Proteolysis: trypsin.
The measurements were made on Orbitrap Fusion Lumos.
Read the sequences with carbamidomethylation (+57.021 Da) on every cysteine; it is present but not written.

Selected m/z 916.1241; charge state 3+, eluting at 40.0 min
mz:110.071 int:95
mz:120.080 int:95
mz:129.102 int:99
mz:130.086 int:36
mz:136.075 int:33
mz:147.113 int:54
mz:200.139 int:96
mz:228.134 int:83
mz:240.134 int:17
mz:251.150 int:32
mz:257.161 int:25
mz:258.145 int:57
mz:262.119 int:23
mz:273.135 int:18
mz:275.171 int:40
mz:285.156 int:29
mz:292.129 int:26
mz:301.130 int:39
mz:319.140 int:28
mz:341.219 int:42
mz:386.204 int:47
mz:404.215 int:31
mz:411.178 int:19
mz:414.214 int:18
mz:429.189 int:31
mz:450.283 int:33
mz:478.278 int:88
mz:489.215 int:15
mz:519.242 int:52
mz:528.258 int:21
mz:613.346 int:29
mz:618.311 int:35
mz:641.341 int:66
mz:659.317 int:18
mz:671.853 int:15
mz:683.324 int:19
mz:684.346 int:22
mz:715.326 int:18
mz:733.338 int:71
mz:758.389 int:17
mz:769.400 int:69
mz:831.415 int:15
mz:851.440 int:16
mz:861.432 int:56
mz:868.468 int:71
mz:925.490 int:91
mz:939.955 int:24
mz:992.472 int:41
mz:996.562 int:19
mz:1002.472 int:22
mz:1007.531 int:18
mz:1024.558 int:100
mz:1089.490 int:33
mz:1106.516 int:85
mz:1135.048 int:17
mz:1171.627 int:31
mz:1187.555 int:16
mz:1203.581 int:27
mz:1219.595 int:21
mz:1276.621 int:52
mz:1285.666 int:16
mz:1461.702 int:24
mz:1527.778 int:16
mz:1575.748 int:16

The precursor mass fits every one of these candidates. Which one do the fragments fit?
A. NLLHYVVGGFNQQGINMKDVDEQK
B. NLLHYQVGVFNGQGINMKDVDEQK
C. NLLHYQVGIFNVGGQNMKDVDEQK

Select B (NLLHYQVGVFNGQGINMKDVDEQK). b and y ions that find a matching peak: 20 for A, 28 for B and 20 for C.

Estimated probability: 0.99
What each peak is: {"immonium H": 110.07, "immonium F": 120.08, "y1-H2O": 129.10, "y1-NH3": 130.09, "immonium Y": 136.08, "y1": 147.11, "a2": 200.14, "b2": 228.13, "internal LH": 251.15, "y2-H2O": 257.16, "y2-NH3": 258.15, "internal FN": 262.12, "internal HY-CO": 273.14, "y2": 275.17, "internal QVG": 285.16, "internal YQ": 292.13, "internal HY": 301.13, "internal FNG": 319.14, "b3": 341.22, "y3-H2O": 386.20, "y3": 404.22, "internal LHY": 414.21, "internal HYQ": 429.19, "a4": 450.28, "b4": 478.28, "internal NMKD": 489.22, "y4": 519.24, "internal HYQV": 528.26, "a5": 613.35, "y5": 618.31, "b5": 641.34, "b12^2": 671.85, "y6-H2O": 715.33, "y6": 733.34, "b6": 769.40, "b7-NH3": 851.44, "y7": 861.43, "b7": 868.47, "b8": 925.49, "y17^2": 939.96, "y8": 992.47, "a9": 996.56, "b9": 1024.56, "y9-NH3": 1089.49, "y9": 1106.52, "y20^2": 1135.05, "b10": 1171.63, "y21^2": 1203.58, "y10": 1219.60, "y11": 1276.62, "b11": 1285.67, "y13": 1461.70, "b14": 1527.78, "y14": 1575.75}